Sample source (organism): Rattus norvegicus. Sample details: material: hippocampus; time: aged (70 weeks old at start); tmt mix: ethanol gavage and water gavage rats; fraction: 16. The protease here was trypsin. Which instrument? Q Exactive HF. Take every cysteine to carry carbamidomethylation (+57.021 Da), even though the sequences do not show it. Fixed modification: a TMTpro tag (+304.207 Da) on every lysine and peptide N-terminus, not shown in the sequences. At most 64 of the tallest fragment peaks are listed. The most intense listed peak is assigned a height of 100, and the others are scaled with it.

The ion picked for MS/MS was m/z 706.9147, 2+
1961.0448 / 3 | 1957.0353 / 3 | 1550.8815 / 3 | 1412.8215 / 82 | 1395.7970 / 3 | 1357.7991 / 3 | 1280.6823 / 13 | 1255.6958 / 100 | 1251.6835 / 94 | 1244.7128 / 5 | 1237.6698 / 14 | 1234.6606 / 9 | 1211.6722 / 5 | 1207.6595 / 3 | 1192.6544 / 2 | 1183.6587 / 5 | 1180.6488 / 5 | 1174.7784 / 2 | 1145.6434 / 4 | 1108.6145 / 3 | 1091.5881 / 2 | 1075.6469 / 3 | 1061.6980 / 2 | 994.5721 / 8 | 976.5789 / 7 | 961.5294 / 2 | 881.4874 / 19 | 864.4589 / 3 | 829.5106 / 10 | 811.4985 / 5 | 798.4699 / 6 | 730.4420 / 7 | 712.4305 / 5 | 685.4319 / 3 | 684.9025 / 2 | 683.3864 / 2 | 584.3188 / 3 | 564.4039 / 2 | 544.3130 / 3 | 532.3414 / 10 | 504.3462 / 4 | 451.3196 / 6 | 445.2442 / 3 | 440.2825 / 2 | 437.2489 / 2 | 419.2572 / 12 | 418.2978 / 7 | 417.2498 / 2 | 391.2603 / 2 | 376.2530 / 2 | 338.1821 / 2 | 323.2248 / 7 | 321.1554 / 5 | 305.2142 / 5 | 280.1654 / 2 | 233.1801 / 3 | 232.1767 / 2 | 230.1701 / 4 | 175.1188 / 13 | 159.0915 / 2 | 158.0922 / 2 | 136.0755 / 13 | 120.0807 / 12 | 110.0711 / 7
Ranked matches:
1. NLPTVFVYR (99%)
Formula: C61[13C]7H106N14[15N]2O16
Precursor error: +0.0 ppm
Bonds covered: 7 of 8
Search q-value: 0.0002
From protein: Phosducin-like protein 3 (Pdcl3, Q4KLJ8)
Organism: Rattus norvegicus
Precursor neutral mass: 1411.815 Da
Order taken from the database: P3-T4
Assigned peaks: 175.1188 (y1), 338.1821 (y2), 437.2489 (y3), 584.3188 (y4), 683.3864 (y5), 881.4874 (y7), 994.5721 (y8), 419.2572 (b1), 532.3414 (b2), 730.4420 (b4), 829.5106 (b5), 976.5789 (b6), 1075.6469 (b7), 158.0922 (y1-NH3), 321.1554 (y2-NH3), 864.4589 (y7-NH3), 712.4305 (b4-H2O), 811.4985 (b5-H2O), 391.2603 (a1), 504.3462 (a2), 1412.8215 (p), 445.2442 (int. PTVF), 544.3130 (int. PTVFV), 120.0807 (immonium F), 136.0755 (immonium Y), 305.2142 (intact tag)